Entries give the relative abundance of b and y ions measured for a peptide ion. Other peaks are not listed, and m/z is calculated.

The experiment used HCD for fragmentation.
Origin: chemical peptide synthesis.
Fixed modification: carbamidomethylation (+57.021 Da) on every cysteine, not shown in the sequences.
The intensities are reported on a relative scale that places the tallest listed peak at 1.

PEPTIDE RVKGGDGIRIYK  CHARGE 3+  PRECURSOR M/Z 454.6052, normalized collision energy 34
- 147.113 → 0.92 (y1)
- 221.150 → 0.06 (b4++)
- 249.661 → 0.07 (b5++)
- 256.177 → 0.09 (b2)
- 307.174 → 0.14 (b6++)
- 310.176 → 0.15 (y2)
- 375.237 → 0.53 (y6++)
- 384.272 → 0.11 (b3)
- 392.227 → 0.08 (b8++)
- 441.293 → 0.06 (b4)
- 461.261 → 0.07 (y8++)
- 470.278 → 1.00 (b9++)
- 498.315 → 0.13 (b5)
- 526.820 → 0.41 (b10++)
- 553.819 → 0.07 (y10++)
- 579.361 → 0.13 (y4)
- 603.354 → 0.17 (y11++)
- 608.352 → 0.77 (b11++)
- 613.342 → 0.65 (b6)
- 670.363 → 0.08 (b7)
- 749.467 → 0.24 (y6)
- 864.494 → 0.08 (y7)
- 978.537 → 0.12 (y9)

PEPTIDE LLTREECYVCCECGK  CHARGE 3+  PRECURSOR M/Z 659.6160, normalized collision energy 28
- 147.113 → 0.02 (y1)
- 204.134 → 0.07 (y2)
- 227.175 → 0.10 (b2)
- 327.123 → 0.02 (y5++)
- 364.165 → 0.14 (y3)
- 371.708 → 0.01 (b6++)
- 407.138 → 0.19 (y6++)
- 451.724 → 0.12 (b7++)
- 456.672 → 0.08 (y7++)
- 484.324 → 0.02 (b4)
- 493.208 → 0.09 (y4)
- 533.255 → 0.10 (b8++)
- 538.204 → 0.01 (y8++)
- 582.790 → 0.02 (b9++)
- 613.367 → 0.02 (b5)
- 618.219 → 0.01 (y9++)
- 653.238 → 0.28 (y5)
- 742.409 → 0.09 (b6)
- 813.269 → 1.00 (y6)
- 825.312 → 0.02 (y12++)
- 875.836 → 0.47 (y13++)
- 902.440 → 0.29 (b7)
- 912.337 → 0.29 (y7)
- 932.378 → 0.12 (y14++)
- 1065.503 → 0.35 (b8)
- 1075.401 → 0.06 (y8)
- 1164.572 → 0.12 (b9)
- 1324.602 → 0.01 (b10)

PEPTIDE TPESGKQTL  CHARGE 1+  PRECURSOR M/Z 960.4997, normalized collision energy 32
- 132.102 → 0.03 (y1)
- 199.108 → 0.23 (b2)
- 328.150 → 0.26 (b3)
- 415.182 → 0.20 (b4)
- 472.204 → 0.15 (b5)
- 489.303 → 0.22 (y4)
- 546.325 → 0.17 (y5)
- 600.299 → 1.00 (b6)
- 633.357 → 0.32 (y6)
- 728.357 → 0.74 (b7)
- 762.399 → 0.11 (y7)
- 829.405 → 0.35 (b8)
- 859.452 → 0.23 (y8)

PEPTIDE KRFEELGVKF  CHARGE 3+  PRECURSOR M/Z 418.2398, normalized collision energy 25
- 166.086 → 0.95 (y1)
- 197.128 → 0.03 (y3++)
- 225.639 → 0.03 (y4++)
- 281.161 → 0.06 (b4++)
- 282.181 → 0.10 (y5++)
- 294.181 → 0.48 (y2)
- 345.682 → 0.23 (b5++)
- 393.250 → 0.06 (y3)
- 402.224 → 0.26 (b6++)
- 430.735 → 0.15 (b7++)
- 432.272 → 0.05 (b3)
- 450.271 → 1.00 (y4)
- 480.269 → 0.26 (b8++)
- 544.317 → 0.37 (b9++)
- 561.314 → 0.10 (b4)
- 562.809 → 0.16 (y9++)
- 563.355 → 0.35 (y5)
- 690.357 → 0.27 (b5)
- 692.398 → 0.11 (y6)
- 803.441 → 0.08 (b6)
- 860.462 → 0.31 (b7)
- 959.531 → 0.68 (b8)

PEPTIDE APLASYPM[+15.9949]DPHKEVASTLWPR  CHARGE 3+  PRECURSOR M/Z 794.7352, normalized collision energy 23
- 169.097 → 0.23 (b2)
- 175.119 → 0.05 (y1)
- 272.172 → 0.05 (y2)
- 282.181 → 0.32 (b3)
- 353.218 → 0.27 (b4)
- 440.250 → 0.09 (b5)
- 603.314 → 0.18 (b6)
- 662.821 → 0.05 (b12++)
- 710.888 → 1.00 (y12++)
- 776.877 → 0.09 (b14++)
- 830.452 → 0.14 (y7)
- 890.446 → 0.86 (y15++)
- 929.520 → 0.09 (y8)
- 962.429 → 0.36 (b9)
- 971.978 → 0.27 (y16++)
- 1015.494 → 0.68 (y17++)
- 1051.012 → 0.45 (y18++)
- 1058.563 → 0.09 (y9)
- 1107.554 → 0.36 (y19++)

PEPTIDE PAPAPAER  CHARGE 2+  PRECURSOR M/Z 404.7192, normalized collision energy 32
- 169.097 → 0.47 (b2)
- 175.119 → 0.27 (y1)
- 236.629 → 0.18 (y4++)
- 266.150 → 0.02 (b3)
- 272.148 → 0.02 (y5++)
- 304.162 → 0.02 (y2)
- 320.674 → 0.11 (y6++)
- 375.199 → 0.06 (y3)
- 472.251 → 0.87 (y4)
- 543.289 → 0.21 (y5)
- 640.341 → 1.00 (y6)
- 711.378 → 0.19 (y7)

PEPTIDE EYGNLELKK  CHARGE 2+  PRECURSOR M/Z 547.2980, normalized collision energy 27
- 147.113 → 0.31 (y1)
- 275.208 → 0.21 (y2)
- 293.113 → 0.16 (b2)
- 372.734 → 0.06 (y6++)
- 388.292 → 0.21 (y3)
- 401.245 → 0.24 (y7++)
- 464.178 → 0.02 (b4)
- 482.777 → 0.38 (y8++)
- 517.334 → 0.28 (y4)
- 577.262 → 0.01 (b5)
- 630.419 → 0.27 (y5)
- 706.304 → 0.02 (b6)
- 744.461 → 0.11 (y6)
- 801.483 → 1.00 (y7)
- 819.388 → 0.03 (b7)
- 947.483 → 0.06 (b8)
- 964.546 → 0.07 (y8)

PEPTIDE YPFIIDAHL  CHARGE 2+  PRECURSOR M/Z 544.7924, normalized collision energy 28
- 261.123 → 0.19 (b2)
- 269.161 → 0.11 (y2)
- 340.198 → 0.15 (y3)
- 341.200 → 0.02 (y6++)
- 408.192 → 0.12 (b3)
- 414.734 → 0.03 (y7++)
- 455.225 → 0.10 (y4)
- 463.261 → 1.00 (y8++)
- 479.245 → 0.11 (b8++)
- 521.276 → 0.05 (b4)
- 568.309 → 0.33 (y5)
- 634.360 → 0.01 (b5)
- 681.393 → 0.30 (y6)
- 749.387 → 0.05 (b6)
- 820.424 → 0.04 (b7)
- 828.461 → 0.41 (y7)
- 925.514 → 0.10 (y8)

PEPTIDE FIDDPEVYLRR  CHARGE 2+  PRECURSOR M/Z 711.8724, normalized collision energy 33
- 175.119 → 0.06 (y1)
- 261.160 → 0.02 (b2)
- 353.722 → 0.03 (y5++)
- 466.769 → 1.00 (y7++)
- 491.214 → 0.01 (b4)
- 524.283 → 0.11 (y8++)
- 581.796 → 0.02 (y9++)
- 607.367 → 0.01 (y4)
- 706.436 → 0.01 (y5)
- 932.531 → 0.03 (y7)